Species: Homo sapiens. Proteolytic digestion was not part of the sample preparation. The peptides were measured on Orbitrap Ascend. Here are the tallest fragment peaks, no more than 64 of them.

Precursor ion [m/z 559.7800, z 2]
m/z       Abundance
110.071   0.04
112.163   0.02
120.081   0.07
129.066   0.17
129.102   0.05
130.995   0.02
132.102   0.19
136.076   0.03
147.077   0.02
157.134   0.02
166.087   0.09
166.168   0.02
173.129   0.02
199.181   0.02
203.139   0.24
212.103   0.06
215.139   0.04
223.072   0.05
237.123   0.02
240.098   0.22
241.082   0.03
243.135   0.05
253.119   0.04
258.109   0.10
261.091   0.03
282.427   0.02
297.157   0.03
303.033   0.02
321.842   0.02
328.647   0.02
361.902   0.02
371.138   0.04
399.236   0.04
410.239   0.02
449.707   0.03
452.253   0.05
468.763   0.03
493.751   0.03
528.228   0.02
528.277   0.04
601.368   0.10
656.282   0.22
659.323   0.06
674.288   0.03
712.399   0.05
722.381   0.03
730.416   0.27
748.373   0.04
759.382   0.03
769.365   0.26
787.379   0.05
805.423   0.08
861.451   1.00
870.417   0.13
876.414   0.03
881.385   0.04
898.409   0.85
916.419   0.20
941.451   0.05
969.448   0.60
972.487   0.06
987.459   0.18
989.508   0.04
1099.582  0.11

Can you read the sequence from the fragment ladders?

The precursor ion at m/z 559.7800 carries charge 2+, so its neutral mass is 1117.545 Da.

y series from the C-terminal end, starting value H2O + H+ (19.018):
y1 132.102: +113.084 = L/I
y2 203.139: +71.037 = A
y ion 601.368: +398.229 = a gap of unknown composition
y ion 730.416: +129.048 = E
y ion 861.451: +131.035 = M
y ion 989.508: +128.057 = Q
Last y ion to MH+: 129.04 = E

With a proton (1.007) as the starting point, the b ladder from the N-terminus reads:
b2 258.109: +257.102 = a gap that could be A + W, or E + Q
b ion 674.288: +416.179 = a gap of unknown composition
b ion 787.379: +113.091 = L/I
b ion 916.419: +129.040 = E
b ion 987.459: +71.040 = A
The gap from the last b ion to the whole peptide (MH+, less water) is 113.08, which corresponds to L/I

Joining the ladders at b 674.288 and y 601.368: 156.10 = R

The sequence assigned to this spectrum is EQMERLEAL, and its computed mass is 1117.544 Da. Caveat: nothing in these steps tells L from I.

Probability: 99%
Fragment ions: 132.102 y1; 203.139 y2; 215.139 LE-CO internal; 240.098 b2-H2O; 241.082 b2-NH3; 243.135 LE internal; 258.109 b2; 261.091 ME internal; 328.647 b5-H2O++; 371.138 b3-H2O; 399.236 ERL internal; 449.707 b7-H2O++; 528.277 ERLE internal; 601.368 y5; 656.282 b5-H2O; 674.288 b5; 712.399 y6-H2O; 730.416 y6; 759.382 a6; 769.365 b6-H2O; 787.379 b6; 861.451 y7; 898.409 b7-H2O; 916.419 b7; 969.448 b8-H2O; 972.487 y8-NH3; 987.459 b8; 989.508 y8